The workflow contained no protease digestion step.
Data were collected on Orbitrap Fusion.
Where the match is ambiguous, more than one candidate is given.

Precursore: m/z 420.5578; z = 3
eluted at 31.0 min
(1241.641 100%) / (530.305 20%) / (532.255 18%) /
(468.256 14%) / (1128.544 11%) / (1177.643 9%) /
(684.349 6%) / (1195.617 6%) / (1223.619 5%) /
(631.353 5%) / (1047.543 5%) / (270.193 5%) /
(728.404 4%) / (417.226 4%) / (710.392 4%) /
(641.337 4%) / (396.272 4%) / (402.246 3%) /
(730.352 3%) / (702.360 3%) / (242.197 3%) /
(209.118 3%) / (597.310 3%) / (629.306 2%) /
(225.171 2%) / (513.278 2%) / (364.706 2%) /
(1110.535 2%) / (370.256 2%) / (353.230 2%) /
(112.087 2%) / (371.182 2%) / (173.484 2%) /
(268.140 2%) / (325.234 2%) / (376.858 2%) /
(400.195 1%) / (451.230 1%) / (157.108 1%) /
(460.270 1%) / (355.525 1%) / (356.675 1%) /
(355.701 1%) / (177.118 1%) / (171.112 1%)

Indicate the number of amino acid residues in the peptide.
10 residues in total.

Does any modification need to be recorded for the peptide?
The answer is yes: oxidation on M3.

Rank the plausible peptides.
1. RLM(ox)DPTQRNL	99%

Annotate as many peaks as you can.
  112.087 Imm-R-NH3
  209.118 b_3(2+)
  242.197 a_2
  270.193 b_2
  353.230 b_3-CH4SO
  355.701 y_6-H2O(2+)
  356.675 b_6-H2O(2+)
  364.706 y_6(2+)
  402.246 y_3
  417.226 b_3
  468.256 b_4-CH4SO
  513.278 y_4-NH3
  530.305 y_4
  532.255 b_4
  597.310 int. PTQRN
  629.306 b_5
  631.353 y_5
  702.360 a_6
  710.392 y_6-H2O
  728.404 y_6
  730.352 b_6